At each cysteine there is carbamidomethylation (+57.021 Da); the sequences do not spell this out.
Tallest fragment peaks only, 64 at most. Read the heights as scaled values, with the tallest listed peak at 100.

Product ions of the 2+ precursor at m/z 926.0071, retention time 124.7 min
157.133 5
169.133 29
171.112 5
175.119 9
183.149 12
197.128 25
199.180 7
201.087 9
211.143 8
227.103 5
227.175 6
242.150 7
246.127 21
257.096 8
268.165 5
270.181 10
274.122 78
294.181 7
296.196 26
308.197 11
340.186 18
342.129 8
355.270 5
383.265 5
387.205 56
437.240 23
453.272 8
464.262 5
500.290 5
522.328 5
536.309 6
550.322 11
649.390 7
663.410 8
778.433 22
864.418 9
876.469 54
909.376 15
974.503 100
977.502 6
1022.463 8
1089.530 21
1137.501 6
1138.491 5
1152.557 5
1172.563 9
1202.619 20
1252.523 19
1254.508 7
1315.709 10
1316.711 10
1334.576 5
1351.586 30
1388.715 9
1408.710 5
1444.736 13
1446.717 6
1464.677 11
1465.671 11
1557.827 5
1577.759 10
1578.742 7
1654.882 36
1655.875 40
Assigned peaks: 169.133 [a2] | 175.119 [y1] | 197.128 [b2] | 294.181 [b3] | 308.197 [internal PPI] | 340.186 [internal PIE] | 437.240 [internal PPIE] | 453.272 [internal PIEI] | 536.309 [b5] | 550.322 [internal PPIEI] | 649.390 [b6] | 663.410 [internal PPIEIL] | 876.469 [y16++] | 974.503 [y9] | 1089.530 [y10] | 1202.619 [y11] | 1315.709 [y12] | 1316.711 [y12 iso1] | 1444.736 [y13] | 1557.827 [y14] | 1654.882 [y15] | 1655.875 [y15 iso1]
Assignment: VPPIEILDPNFAAEVAR
Reliability: confident, 99%
Alternative assignments: n/a
Mods: none
Chemical formula: C85H135N21O25
Monoisotopic mass: 1849.9938 Da
Error: +3.2 ppm
Measured neutral mass: 1850.000 Da
Residues whose order the peaks leave open: P9-A16

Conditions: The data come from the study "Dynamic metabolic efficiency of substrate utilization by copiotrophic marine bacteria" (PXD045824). The study's record names Alteromonas macleodii and Ruegeria pomeroyi DSS-3. The sample: strain: DSS-3; material: cells; medium: acetate. Peptides were produced with trypsin as the protease. Measurements were performed with Orbitrap Fusion as the instrument.